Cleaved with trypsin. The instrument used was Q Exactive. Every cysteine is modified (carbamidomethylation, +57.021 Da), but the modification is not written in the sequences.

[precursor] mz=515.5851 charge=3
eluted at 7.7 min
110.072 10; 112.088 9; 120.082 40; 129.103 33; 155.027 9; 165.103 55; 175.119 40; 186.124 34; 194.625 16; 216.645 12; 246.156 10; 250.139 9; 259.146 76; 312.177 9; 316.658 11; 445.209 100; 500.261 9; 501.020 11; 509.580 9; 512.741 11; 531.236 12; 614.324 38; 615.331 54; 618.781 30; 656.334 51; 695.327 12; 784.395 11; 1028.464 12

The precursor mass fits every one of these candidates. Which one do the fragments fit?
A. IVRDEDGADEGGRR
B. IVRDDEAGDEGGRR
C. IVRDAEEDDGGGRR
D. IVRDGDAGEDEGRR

D

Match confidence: 99%
Peaks accounted for: 445.21 y8(2+), 259.15 y4(2+), 656.33 b6, 175.12 y1, 194.63 y3(2+), 1028.46 b10, 531.24 y10(2+), 784.40 b8, 316.66 y5(2+), 112.09 R-17 immonium, 250.14 y4-18(2+), 509.58 p-18(3+), 500.26 y4-17